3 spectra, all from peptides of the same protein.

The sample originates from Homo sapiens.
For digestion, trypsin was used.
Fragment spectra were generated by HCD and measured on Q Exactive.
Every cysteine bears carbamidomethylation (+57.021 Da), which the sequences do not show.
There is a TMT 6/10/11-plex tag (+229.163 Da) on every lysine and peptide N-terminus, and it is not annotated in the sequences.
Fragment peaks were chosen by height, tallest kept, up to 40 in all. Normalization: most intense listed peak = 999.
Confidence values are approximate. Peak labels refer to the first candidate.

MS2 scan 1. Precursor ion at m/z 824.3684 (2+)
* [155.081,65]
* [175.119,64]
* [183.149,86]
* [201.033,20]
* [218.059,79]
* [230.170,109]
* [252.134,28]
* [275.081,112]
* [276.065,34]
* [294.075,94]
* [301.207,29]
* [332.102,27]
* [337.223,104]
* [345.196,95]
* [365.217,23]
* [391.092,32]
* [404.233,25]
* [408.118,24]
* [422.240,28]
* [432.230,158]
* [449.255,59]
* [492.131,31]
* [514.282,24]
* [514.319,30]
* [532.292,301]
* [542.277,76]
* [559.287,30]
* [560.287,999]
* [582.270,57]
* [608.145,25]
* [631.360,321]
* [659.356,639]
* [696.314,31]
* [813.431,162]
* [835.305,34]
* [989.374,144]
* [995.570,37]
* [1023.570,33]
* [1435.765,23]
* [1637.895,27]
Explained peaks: 155.081 internal PG, 218.059 internal GC, 230.170 cleaved tag, 252.134 internal PGP, 275.081 internal CN, 276.065 y2-H2O, 294.075 y2, 332.102 internal GCN, 345.196 b1, 365.217 internal PGPI, 391.092 y3-NH3, 404.233 a2, 408.118 y3, 422.240 internal PGPIG, 432.230 b2, 492.131 internal GCNC, 532.292 a3, 542.277 b3-H2O, 560.287 b3, 582.270 internal PGPIGC, 608.145 y5-NH3, 631.360 a4, 659.356 b4, 813.431 b6, 835.305 y7, 989.374 y9, 995.570 a8, 1023.570 b8
Likeliest peptide: DSQVPGPIGCNCD - 99%

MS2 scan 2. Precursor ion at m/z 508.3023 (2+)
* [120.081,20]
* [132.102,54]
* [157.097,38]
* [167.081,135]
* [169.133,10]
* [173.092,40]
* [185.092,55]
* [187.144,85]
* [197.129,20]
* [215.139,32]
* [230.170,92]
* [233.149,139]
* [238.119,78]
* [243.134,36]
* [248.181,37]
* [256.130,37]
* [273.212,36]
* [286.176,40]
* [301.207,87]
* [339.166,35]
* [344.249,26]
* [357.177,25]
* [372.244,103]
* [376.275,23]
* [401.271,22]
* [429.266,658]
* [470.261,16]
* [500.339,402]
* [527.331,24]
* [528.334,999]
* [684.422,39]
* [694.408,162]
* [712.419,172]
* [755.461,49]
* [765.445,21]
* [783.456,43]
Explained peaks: 132.102 y1, 157.097 internal GV, 167.081 internal PS-H2O, 169.133 internal VP-CO, 173.092 internal AT, 185.092 internal PS, 197.129 internal VP, 215.139 y2-H2O, 230.170 cleaved tag, 233.149 y2, 238.119 internal PSA-H2O, 256.130 internal PSA, 273.212 a1, 286.176 y3-H2O, 301.207 b1, 344.249 a2, 357.177 internal PSAT, 372.244 b2, 401.271 a3, 429.266 b3, 470.261 y5-H2O, 500.339 a4, 528.334 b4, 684.422 a6, 694.408 b6-H2O, 712.419 b6, 755.461 a7, 765.445 b7-H2O, 783.456 b7
Likeliest peptide: AAGVPSATI - 99%

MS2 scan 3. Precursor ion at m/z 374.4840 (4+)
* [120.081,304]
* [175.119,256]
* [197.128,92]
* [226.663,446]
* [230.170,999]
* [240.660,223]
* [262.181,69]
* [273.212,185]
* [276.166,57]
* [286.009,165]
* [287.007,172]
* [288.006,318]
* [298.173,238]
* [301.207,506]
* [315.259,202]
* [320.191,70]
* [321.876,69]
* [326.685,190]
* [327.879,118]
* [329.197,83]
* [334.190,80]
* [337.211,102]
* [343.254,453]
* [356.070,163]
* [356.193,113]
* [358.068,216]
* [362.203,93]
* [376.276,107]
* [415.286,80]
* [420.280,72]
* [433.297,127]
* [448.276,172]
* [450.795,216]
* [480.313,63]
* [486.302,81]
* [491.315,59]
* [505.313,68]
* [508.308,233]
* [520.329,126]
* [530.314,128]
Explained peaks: 175.119 y1, 230.170 cleaved tag, 240.660 b2++, 276.166 y2, 298.173 b3++, 315.259 a1, 326.685 b4++, 337.211 b5+++, 343.254 b1, 356.193 y3-NH3, 450.795 y6++, 480.313 b2, 486.302 y4, 505.313 b5++, 508.308 y7++, 530.314 internal N(deam)GK
Likeliest peptide: LHN(deam)GKLPTR - 99%

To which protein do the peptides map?
Basement membrane-specific heparan sulfate proteoglycan core protein (HSPG2, P98160).